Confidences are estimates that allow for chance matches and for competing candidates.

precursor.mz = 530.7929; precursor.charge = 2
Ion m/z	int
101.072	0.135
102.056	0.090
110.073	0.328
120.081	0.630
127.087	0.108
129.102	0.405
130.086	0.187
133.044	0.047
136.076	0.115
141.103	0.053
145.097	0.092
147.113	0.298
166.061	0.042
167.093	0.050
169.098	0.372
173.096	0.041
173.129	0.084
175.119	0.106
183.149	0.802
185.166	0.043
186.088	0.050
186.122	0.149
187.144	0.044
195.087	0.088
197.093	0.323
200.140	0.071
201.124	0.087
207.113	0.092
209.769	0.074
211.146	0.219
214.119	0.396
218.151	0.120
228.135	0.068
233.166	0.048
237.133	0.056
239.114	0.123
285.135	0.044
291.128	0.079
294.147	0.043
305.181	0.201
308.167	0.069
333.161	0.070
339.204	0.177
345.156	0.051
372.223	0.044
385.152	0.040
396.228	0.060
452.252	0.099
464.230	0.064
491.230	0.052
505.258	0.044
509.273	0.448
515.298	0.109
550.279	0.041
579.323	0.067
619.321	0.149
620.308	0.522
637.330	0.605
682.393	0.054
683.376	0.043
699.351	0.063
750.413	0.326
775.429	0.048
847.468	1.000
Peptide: VNPIQGFSAK - 99%
Precursor mass error: -0.0 ppm
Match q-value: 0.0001
Precursor neutral mass: 1059.571 Da
Peak assignments: 101.072 imm. Q | 120.081 imm. F | 129.102 y1-H2O | 130.086 y1-NH3 | 147.113 y1 | 183.149 int. PI-CO | 186.088 int. QG | 186.122 a2 | 197.093 b2-NH3 | 200.140 y2-H2O | 201.124 y2-NH3 | 211.146 int. PI | 214.119 b2 | 218.151 y2 | 294.147 b3-NH3 | 305.181 y3 | 339.204 int. PIQ | 396.228 int. PIQG | 452.252 y4 | 509.273 y5 | 619.321 y6-H2O | 620.308 y6-NH3 | 637.330 y6 | 750.413 y7 | 847.468 y8

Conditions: Sample species: Rattus norvegicus. Experimental condition: material: primary hippocampal neurons, immunoprecipitate; time: 10 days in vitro. The proteins underwent trypsin digestion. Spectra were acquired on Q Exactive HF-X. Note that fragments of known charge are reported as if singly charged.